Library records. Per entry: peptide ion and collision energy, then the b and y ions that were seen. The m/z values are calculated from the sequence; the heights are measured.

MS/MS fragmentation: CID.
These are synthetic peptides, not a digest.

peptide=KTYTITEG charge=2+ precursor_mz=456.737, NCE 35
205.082 17 y2
230.150 5 b2
306.130 73 y3
354.700 20 b6²⁺
393.213 12 b3
419.214 69 y4
494.261 12 b4
520.261 12 y5
607.345 100 b5
683.325 6 y6
708.393 65 b6
837.435 10 b7

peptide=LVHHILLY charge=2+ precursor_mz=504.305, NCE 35
182.081 18 y1
213.160 2 b2
295.165 23 y2
350.219 2 b3
357.227 13 b6²⁺
398.229 3 y6²⁺
408.249 2 y3
413.769 100 b7²⁺
487.278 8 b4
600.362 9 b5
658.392 1 y5
713.446 44 b6
795.451 7 y6
826.530 33 b7

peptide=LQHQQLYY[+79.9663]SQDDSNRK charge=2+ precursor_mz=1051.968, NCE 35
303.214 3 y2
379.209 3 b3
475.220 3 y8²⁺
504.289 42 y4
507.267 12 b4
619.316 48 y5
621.271 8 b9²⁺
635.326 24 b5
678.267 11 y10²⁺
734.343 22 y6
742.814 5 b11²⁺
748.410 29 b6
798.838 9 y12²⁺
843.843 25 b13²⁺
862.401 14 y7
911.473 21 b7
931.397 100 y14²⁺
949.433 26 y8
978.915 86 b15²⁺
995.426 12 y15²⁺
1154.503 15 b8
1241.535 8 b9
1355.526 26 y10
1369.594 17 b10
1468.610 28 y11
1484.621 39 b11
1596.669 4 y12
1599.648 61 b12
1724.728 10 y13
1800.723 8 b14
1861.786 4 y14

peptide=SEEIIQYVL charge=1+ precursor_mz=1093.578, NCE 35
459.209 3 b4
522.292 3 y4
572.293 4 b5
635.376 1 y5
700.351 6 b6
863.415 35 b7
962.483 100 b8

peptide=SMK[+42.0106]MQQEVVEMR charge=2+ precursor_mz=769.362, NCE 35
306.159 24 y2
389.185 31 b3
435.202 60 y3
502.731 2 b8²⁺
520.226 9 b4
534.270 46 y4
616.786 1 b10²⁺
633.339 19 y5
648.284 8 b5
660.326 100 y10²⁺
725.846 6 y11²⁺
762.381 17 y6
776.343 4 b6
890.440 24 y7
905.386 10 b7
1004.454 23 b8
1018.499 34 y8
1103.522 39 b9
1149.539 45 y9
1232.565 13 b10
1319.645 3 y10
1363.605 9 b11

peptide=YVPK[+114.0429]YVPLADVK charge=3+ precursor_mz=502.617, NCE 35
246.181 9 y2
263.139 28 b2
321.695 47 y6²⁺
371.229 2 y7²⁺
383.200 2 b5²⁺
432.734 78 b6²⁺
481.261 2 b7²⁺
537.803 2 b8²⁺
545.329 3 y5
602.330 29 b4
622.356 100 y10²⁺
630.835 3 b10²⁺
642.382 75 y6
765.393 6 b5
864.461 16 b6

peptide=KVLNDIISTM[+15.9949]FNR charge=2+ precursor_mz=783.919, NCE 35
341.255 10 b3
436.230 10 y3
455.298 5 b4
556.774 10 y9²⁺
570.325 33 b5
583.266 10 y4
683.409 29 b6
684.313 33 y5
719.872 10 y12²⁺
771.345 90 y6
796.493 29 b7
883.525 14 b8
884.429 100 y7
984.572 10 b9
997.514 62 y8
1112.541 33 y9
1226.583 33 y10
1339.667 52 y11
1392.719 5 b12
1438.736 19 y12

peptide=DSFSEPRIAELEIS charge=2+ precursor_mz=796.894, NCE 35
348.177 1 y3
461.261 1 y4
566.209 3 b5
578.814 1 y10²⁺
590.303 2 y5
623.309 5 b11²⁺
661.340 2 y6
663.262 1 b6
687.830 68 b12²⁺
695.864 2 y12²⁺
739.380 2 y13²⁺
744.372 100 b13²⁺
774.424 3 y7
819.363 1 b7
930.525 1 y8
932.447 3 b8
1003.484 5 b9
1027.578 10 y9
1132.527 6 b10
1156.621 1 y10
1243.653 2 y11
1245.611 8 b11
1374.654 13 b12
1390.721 1 y12

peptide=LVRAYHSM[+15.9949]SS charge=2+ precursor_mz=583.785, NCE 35
213.160 1 b2
340.117 5 y3
364.139 2 y6²⁺
369.261 9 b3
370.714 11 b6²⁺
399.658 2 y7²⁺
414.230 28 b7²⁺
427.149 21 y4
440.298 9 b4
477.709 11 y8²⁺
487.747 96 b8²⁺
527.243 4 y9²⁺
531.263 80 b9²⁺
564.208 24 y5
603.361 33 b5
727.272 7 y6
740.420 100 b6
798.309 9 y7
827.452 24 b7
954.410 7 y8
974.488 2 b8

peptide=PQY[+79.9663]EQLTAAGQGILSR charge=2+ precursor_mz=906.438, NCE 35
262.151 2 y2
375.235 15 y3
469.148 28 b3
487.275 1 y10²⁺
488.319 5 y4
545.341 25 y5
598.191 34 b4
607.846 2 y12²⁺
673.399 10 y6
726.249 26 b5
730.421 83 y7
793.882 3 y14²⁺
801.458 79 y8
839.333 36 b6
857.912 10 y15²⁺
872.495 76 y9
940.381 10 b7
973.543 100 y10
1011.418 15 b8
1082.455 21 b9
1086.627 40 y11
1139.477 5 b10
1214.685 30 y12
1267.535 11 b11
1324.557 2 b12
1343.728 17 y13
1437.641 10 b13
1550.725 9 b14
1586.757 22 y14
1637.757 2 b15

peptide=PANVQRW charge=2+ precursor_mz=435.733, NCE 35
169.097 26 b2
205.097 8 y1
283.140 27 b3
333.688 27 b6²⁺
351.688 2 y5²⁺
361.198 18 y2
382.208 18 b4
387.206 5 y6²⁺
489.257 53 y3
510.267 5 b5
588.325 33 y4
666.368 9 b6
702.368 100 y5
773.405 31 y6

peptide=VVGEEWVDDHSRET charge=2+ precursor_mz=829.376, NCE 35
385.208 3 b4
405.209 5 y3
430.181 2 y7²⁺
479.715 1 y8²⁺
492.241 19 y4
514.251 6 b5
572.755 9 y9²⁺
583.759 2 b10²⁺
627.275 6 b11²⁺
629.300 38 y5
637.276 9 y10²⁺
700.330 18 b6
701.797 8 y11²⁺
705.326 32 b12²⁺
730.308 100 y12²⁺
744.327 34 y6
769.847 63 b13²⁺
779.842 21 y13²⁺
799.398 14 b7
859.354 59 y7
914.425 9 b8
958.422 43 y8
1029.452 7 b9
1144.502 41 y9
1166.511 14 b10
1253.543 6 b11
1273.544 16 y10
1459.608 14 y12

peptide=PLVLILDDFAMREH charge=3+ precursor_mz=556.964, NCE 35
211.144 10 b2
310.213 8 b3
322.153 2 y5²⁺
395.687 7 y6²⁺
423.297 6 b4
441.220 4 y3
453.200 10 y7²⁺
510.714 5 y8²⁺
536.381 7 b5
567.256 8 y9²⁺
572.261 6 y4
623.798 24 y10²⁺
643.298 7 y5
649.465 3 b6
680.340 46 y11²⁺
692.886 2 b12²⁺
729.874 100 y12²⁺
757.408 4 b13²⁺
764.492 2 b7
786.416 17 y13²⁺
790.366 3 y6
879.519 5 b8
905.393 2 y7
1020.420 2 y8
1133.504 1 y9

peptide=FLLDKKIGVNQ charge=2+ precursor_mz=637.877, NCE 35
261.119 81 y2
329.698 3 y6²⁺
360.188 5 y3
373.234 10 b6²⁺
374.244 37 b3
393.745 3 y7²⁺
417.209 7 y4
451.259 14 y8²⁺
489.271 41 b4
507.821 100 b9²⁺
530.293 10 y5
564.842 49 b10²⁺
617.366 7 b5
658.388 14 y6
745.461 12 b6
786.483 37 y7
858.545 20 b7
901.510 49 y8
915.566 3 b8
1014.594 80 y9
1127.678 8 y10
1128.678 3 b10